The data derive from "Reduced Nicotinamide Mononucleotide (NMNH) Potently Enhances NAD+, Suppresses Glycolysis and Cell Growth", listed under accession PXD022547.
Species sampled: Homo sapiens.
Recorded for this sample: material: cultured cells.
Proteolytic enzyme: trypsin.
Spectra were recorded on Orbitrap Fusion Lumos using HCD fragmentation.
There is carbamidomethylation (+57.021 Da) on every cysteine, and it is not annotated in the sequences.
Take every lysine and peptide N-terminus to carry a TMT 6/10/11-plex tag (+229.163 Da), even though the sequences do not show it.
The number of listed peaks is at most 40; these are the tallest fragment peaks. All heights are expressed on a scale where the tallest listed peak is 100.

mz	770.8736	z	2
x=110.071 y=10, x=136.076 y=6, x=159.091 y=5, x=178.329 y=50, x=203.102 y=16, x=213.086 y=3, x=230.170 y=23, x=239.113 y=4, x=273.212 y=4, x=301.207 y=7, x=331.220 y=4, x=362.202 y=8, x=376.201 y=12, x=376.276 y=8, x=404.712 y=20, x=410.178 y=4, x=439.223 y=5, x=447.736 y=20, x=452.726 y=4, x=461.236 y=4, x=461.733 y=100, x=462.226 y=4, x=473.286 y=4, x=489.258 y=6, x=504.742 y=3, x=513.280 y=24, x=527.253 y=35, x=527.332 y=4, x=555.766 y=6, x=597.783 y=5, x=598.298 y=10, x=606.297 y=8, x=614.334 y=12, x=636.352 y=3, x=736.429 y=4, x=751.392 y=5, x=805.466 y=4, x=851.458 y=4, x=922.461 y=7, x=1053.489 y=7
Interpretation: APDTHGNMWVPS (confidence 0.99)
Mods: only the fixed ones | Chemical formula: C65[13C]4H102N17[15N]O20S | Calculated monoisotopic mass: 1539.7343 Da | Explained intensity: 56% | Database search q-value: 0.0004 | Protein match: Tyrosyl-DNA phosphodiesterase 1 (TDP1, Q9NUW8) | Species: Homo sapiens | Residues the ladder does not order: P2-T4, W9-V10, P11-S12
Peak labels:
imm H	110.071
imm W	159.091
y2	203.102
internal PD	213.086
whole tag	230.170
internal TH	239.113
a1	273.212
b1	301.207
b6 2+	404.712
internal THGN	410.178
b7-H2O 2+	452.726
b7 2+	461.733
b8 2+	527.253
b4	614.334
b5	751.392
b7	922.461
b8	1053.489